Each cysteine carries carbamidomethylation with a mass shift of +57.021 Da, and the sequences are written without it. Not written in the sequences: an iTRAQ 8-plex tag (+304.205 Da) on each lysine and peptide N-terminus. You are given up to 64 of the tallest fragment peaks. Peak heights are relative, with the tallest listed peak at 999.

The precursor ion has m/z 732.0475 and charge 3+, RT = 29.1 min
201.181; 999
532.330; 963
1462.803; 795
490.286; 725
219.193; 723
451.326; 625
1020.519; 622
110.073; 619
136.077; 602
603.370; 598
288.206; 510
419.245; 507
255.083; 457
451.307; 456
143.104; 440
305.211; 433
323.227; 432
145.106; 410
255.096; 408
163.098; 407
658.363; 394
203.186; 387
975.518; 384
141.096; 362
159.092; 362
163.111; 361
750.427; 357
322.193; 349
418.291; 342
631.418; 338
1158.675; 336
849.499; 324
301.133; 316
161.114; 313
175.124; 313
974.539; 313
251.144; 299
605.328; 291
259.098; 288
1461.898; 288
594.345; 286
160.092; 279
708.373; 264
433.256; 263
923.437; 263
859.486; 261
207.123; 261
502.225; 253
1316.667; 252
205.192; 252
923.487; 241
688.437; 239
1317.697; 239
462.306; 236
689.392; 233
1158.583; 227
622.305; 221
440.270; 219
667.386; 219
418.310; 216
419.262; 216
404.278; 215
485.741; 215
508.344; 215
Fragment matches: 322.19 y2; 708.37 y6; 1020.52 y9; 418.29 b1; 532.33 b2; 631.42 b3; 688.44 b4; 859.49 b6; 974.54 b7
Ranking:
* LNVGGNDISPSQDTGLFR	firm
PTMs: only the fixed ones
Calculated monoisotopic mass: 2193.1333 Da
Share of listed intensity explained: 15%
Cleavages seen: 9 of 17
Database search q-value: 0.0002
Measured neutral mass: 2193.121 Da
Stretches of unproven order: G5-N6, I8-S9, P10-Q12, D13-L16, F17-R18

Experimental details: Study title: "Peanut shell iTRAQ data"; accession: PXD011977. Sampled organism(s): Arachis hypogaea. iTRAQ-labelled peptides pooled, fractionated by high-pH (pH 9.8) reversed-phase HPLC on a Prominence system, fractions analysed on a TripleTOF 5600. Sample details: run type: fraction series; material: shell; extract: high-pH reversed-phase peptide fraction; itraq channels: mixed treatment conditions. Digest: trypsin. Instrument for these spectra: TripleTOF 5600.